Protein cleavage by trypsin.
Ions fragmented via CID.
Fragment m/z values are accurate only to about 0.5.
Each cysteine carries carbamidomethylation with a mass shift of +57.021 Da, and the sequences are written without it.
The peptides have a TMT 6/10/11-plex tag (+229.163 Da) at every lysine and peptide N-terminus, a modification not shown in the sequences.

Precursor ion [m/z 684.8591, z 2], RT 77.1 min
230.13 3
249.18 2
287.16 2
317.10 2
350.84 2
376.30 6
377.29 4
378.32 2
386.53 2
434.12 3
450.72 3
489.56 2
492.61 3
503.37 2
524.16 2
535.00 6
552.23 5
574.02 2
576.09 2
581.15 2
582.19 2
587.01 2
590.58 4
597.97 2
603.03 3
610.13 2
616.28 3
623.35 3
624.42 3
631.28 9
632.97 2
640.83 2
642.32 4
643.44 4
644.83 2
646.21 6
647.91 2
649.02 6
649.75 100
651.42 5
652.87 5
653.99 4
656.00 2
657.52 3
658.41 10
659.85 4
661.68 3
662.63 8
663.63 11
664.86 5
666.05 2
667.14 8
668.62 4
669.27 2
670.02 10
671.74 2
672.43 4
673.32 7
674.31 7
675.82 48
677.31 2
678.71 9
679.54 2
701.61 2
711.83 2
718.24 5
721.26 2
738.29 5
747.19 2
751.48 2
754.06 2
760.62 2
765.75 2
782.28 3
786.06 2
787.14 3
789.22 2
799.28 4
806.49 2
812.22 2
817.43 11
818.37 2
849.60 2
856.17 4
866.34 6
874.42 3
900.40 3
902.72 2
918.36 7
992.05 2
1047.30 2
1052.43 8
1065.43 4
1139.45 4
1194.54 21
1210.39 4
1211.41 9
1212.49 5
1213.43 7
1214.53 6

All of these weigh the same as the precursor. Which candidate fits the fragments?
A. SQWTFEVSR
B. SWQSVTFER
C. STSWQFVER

SWQSVTFER (B). The number of matched b and y ions is 5 for A, 14 for B and 5 for C.

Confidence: confident
Fragment ions: 552.23 y4; 738.29 y6; 866.34 y7; 1052.43 y8; 317.10 b1; 631.28 b3; 718.24 b4; 817.43 b5; 918.36 b6; 1065.43 b7; 1194.54 b8; 799.28 b5-H2O; 900.40 b6-H2O; 675.82 prec-H2O^2; 818.37 b5 13C